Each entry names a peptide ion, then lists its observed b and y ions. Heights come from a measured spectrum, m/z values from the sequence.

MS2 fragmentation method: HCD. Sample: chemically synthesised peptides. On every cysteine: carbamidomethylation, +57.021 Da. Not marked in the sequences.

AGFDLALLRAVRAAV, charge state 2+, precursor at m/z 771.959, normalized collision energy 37
118.086, 3 y(1)
129.066, 3 b(2)
189.123, 4 y(2)
276.134, 7 b(3)
371.738, 2 y(7)^2
391.161, 36 b(4)
416.262, 6 y(4)
428.280, 3 y(8)^2
479.279, 1 b(9)^2
484.822, 3 y(9)^2
504.245, 10 b(5)
514.798, 1 b(10)^2
515.330, 4 y(5)
520.340, 5 y(10)^2
575.282, 10 b(6)
576.882, 100 y(11)^2
586.367, 16 y(6)
634.396, 7 y(12)^2
642.383, 19 b(12)^2
677.901, 4 b(13)^2
688.366, 4 b(7)
707.930, 2 y(13)^2
713.420, 5 b(14)^2
736.441, 3 y(14)^2
742.468, 2 y(7)
801.451, 1 b(8)
855.552, 2 y(8)
957.552, 4 b(9)
968.636, 2 y(9)
1028.589, 3 b(10)
1039.673, 2 y(10)
1127.657, 3 b(11)

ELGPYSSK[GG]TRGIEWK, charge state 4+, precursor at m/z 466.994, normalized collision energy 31
147.113, 19 y(1)
243.134, 5 b(2)
333.192, 32 y(2)
377.880, 1 y(8)^3
394.724, 2 y(6)^2
406.891, 4 y(9)^3
435.902, 6 y(10)^3
445.248, 21 y(7)^2
462.235, 3 y(3)
490.256, 9 y(11)^3
522.607, 48 y(12)^3
541.614, 20 y(13)^3
560.271, 2 b(5)
566.317, 14 y(8)^2
609.833, 42 y(9)^2
617.315, 6 b(10)^2
632.340, 4 y(5)
645.826, 4 b(11)^2
653.349, 100 y(10)^2
734.881, 73 y(11)^2
783.407, 3 y(12)^2
811.918, 2 y(13)^2
889.489, 2 y(7)

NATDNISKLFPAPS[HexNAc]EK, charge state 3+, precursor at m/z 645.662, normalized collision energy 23
186.087, 7 b(2)
287.135, 2 b(3)
402.162, 2 b(4)
416.208, 25 y(6)^2
422.712, 9 b(8)^2
479.254, 16 b(9)^2
489.743, 3 y(7)^2
552.788, 10 b(10)^2
601.314, 1 b(11)^2
610.332, 1 y(9)^2
653.848, 5 y(10)^2
663.320, 13 y(4)
710.390, 3 y(11)^2
716.321, 3 b(7)
734.357, 3 y(5)
767.412, 5 y(12)^2
824.925, 14 y(13)^2
831.409, 100 y(6)
844.416, 18 b(8)
875.449, 57 y(14)^2
910.967, 5 y(15)^2
957.500, 39 b(9)
978.478, 6 y(7)
1091.562, 1 y(8)
1104.568, 19 b(10)
1272.658, 3 b(12)

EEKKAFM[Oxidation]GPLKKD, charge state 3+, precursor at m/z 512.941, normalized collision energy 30
134.045, 44 y(1)
262.140, 100 y(2)
300.689, 33 y(5)^2
329.200, 22 y(6)^2
390.235, 22 y(3)
402.718, 22 y(7)^2
511.771, 33 y(9)^2
575.818, 56 y(10)^2
600.372, 33 y(5)
638.342, 33 b(11)^2
639.866, 78 y(11)^2
657.393, 67 y(6)
704.387, 22 y(12)^2
804.428, 11 y(7)

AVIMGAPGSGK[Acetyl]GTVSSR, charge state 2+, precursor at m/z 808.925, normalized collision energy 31
171.113, 9 b(2)
284.197, 14 b(3)
349.183, 3 y(3)
472.259, 3 b(5)
537.781, 43 y(11)^2
543.296, 3 b(6)
606.321, 5 y(6)
776.426, 2 y(7)
833.448, 5 y(8)
920.480, 2 y(9)
977.501, 7 y(10)
1074.554, 100 y(11)
1145.591, 7 y(12)
1202.612, 30 y(13)
1333.653, 14 y(14)
1446.737, 2 y(15)

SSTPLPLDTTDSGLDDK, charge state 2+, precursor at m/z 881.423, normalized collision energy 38
147.113, 22 y(1)
175.071, 6 b(2)
262.140, 50 y(2)
276.119, 5 b(3)
373.172, 20 b(4)
377.167, 39 y(3)
486.256, 5 b(5)
490.251, 15 y(4)
547.272, 40 y(5)
634.304, 91 y(6)
638.799, 28 y(12)^2
749.331, 39 y(7)
850.379, 34 y(8)
951.427, 55 y(9)
1066.453, 74 y(10)
1179.538, 32 y(11)
1276.590, 100 y(12)
1389.674, 5 y(13)
1486.727, 6 y(14)

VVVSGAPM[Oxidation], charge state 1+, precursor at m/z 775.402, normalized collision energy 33
166.053, 6 y(1)
199.144, 5 b(2)
263.106, 100 y(2)
298.213, 1 b(3)
334.143, 4 y(3)
391.165, 1 y(4)
442.266, 1 b(5)
478.197, 2 y(5)
513.303, 2 b(6)